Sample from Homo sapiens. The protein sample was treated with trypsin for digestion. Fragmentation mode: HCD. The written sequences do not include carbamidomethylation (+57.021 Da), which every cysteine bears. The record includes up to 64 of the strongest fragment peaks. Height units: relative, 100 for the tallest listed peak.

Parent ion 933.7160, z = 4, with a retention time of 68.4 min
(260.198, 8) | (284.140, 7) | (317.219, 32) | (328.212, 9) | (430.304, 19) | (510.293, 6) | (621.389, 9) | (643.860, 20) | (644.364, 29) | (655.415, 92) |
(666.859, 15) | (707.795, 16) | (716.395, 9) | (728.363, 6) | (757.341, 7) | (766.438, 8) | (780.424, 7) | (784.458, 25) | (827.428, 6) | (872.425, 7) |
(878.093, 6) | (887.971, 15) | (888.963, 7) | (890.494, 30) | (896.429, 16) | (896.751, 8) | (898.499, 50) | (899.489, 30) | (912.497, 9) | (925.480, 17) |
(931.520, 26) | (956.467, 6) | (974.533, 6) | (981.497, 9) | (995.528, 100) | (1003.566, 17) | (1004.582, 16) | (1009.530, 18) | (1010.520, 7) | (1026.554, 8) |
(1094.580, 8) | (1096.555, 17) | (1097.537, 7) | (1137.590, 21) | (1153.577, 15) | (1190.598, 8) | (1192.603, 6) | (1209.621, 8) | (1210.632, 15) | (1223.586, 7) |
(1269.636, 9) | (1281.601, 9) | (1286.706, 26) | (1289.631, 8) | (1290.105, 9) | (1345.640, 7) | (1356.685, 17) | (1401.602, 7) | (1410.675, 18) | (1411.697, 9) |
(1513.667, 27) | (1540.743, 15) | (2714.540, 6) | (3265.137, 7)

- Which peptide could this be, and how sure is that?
  (carb)-RKPPVPLDWAEVQSQGEETNASDQQNEPQLGLK
Reliability: 99%

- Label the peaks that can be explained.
  260.198	y2
317.219	y3
328.212	b2
430.304	y4
621.389	b5
655.415	y6
666.859	b11^2+
716.395	b12^2+
766.438	y7-H2O
780.424	b13^2+
784.458	y7
887.971	b15^2+
898.499	y8
1009.530	y9-NH3
1026.554	y9
1137.590	y10-NH3
1223.586	b22-NH3^2+
1269.636	y11
1289.631	b23^2+
1356.685	y12
1410.675	y13-NH3